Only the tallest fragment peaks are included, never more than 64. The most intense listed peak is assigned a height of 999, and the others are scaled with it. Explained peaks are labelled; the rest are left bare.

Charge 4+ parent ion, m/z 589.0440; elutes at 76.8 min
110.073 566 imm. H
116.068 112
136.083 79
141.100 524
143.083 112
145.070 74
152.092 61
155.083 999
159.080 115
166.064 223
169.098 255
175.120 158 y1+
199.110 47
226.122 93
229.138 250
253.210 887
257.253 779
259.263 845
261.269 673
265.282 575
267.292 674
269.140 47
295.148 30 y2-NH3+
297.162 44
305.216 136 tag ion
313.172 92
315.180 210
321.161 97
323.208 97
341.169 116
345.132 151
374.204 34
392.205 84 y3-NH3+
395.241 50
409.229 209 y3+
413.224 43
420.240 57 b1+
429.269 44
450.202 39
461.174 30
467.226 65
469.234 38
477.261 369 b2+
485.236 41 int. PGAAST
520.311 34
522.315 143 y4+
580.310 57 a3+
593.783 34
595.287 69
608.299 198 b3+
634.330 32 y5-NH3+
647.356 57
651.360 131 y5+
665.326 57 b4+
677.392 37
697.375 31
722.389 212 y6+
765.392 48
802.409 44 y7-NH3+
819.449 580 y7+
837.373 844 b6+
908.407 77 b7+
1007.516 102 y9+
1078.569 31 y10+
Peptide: [TMTpro]-DGMGGDAAAPGAASTPAELPHR
Posterior probability: 99%
Modifications: a TMTpro tag on the N-terminus
Molecular formula: C92[13C]7H158N28[15N]2O34S
Calculated monoisotopic mass: 2352.1453 Da
Precursor error: +0.7 ppm
Cleavages seen: 14 of 21
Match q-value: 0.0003
Species: Cricetulus griseus
Neutral mass: 2352.147 Da
Peptide ends: one end was not made by the enzyme
Order not shown by the fragments: G5-D6, A8-A12, S14-T15, P20-H21

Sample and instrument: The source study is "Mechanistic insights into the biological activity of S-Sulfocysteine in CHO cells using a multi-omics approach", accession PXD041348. Organism(s): Cricetulus griseus. Recorded for this sample: run type: fraction series; strain: CHO-K1 GS; material: cells; extract: tryptic peptides, high pH reversed-phase fraction; fraction: fraction 1. Proteolysis: trypsin. The instrument used was timsTOF Pro.